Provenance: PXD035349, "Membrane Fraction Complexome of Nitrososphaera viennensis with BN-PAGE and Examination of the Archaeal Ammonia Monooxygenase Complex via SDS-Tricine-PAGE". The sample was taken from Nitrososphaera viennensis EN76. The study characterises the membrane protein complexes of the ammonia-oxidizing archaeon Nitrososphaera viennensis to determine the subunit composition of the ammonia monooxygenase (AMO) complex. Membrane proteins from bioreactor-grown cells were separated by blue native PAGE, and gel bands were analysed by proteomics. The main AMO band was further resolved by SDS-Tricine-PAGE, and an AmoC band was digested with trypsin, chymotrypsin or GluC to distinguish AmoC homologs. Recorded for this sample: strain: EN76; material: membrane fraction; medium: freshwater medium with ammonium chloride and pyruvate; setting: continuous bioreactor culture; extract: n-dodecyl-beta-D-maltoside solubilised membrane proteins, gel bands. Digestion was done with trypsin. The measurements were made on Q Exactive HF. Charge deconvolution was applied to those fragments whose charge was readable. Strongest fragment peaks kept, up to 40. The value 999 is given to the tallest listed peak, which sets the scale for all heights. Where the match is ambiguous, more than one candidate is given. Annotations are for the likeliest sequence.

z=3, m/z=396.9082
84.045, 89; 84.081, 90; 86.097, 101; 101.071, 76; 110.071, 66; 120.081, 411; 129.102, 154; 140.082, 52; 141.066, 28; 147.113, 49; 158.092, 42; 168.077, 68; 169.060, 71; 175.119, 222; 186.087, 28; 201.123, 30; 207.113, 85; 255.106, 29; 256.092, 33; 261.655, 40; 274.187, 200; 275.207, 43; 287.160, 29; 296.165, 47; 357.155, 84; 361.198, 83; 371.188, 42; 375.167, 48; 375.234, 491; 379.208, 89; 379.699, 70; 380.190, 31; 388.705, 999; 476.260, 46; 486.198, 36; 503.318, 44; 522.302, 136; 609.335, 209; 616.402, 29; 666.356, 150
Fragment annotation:
84.045	Q-17 immonium
84.081	K-17 immonium
86.097	L/I immonium
101.071	Q immonium
110.071	H immonium
129.102	y1-18
147.113	y1
275.207	y2
287.160	b5^2
361.198	b3-18
379.208	b3
476.260	b4
503.318	y4
616.402	y5
Peptide candidates: {"HIQPPLLDKK": "fairly confident"}
Mods: none
Chemical formula: C55H93N15O14
Monoisotopic mass: 1187.7026 Da
Matched intensity: 21%
Protein: Putative Mg-chelatase subunit (NVIE_008220, A0A060HIB4)
Protein positions: 543-552
Taxon: Nitrososphaera viennensis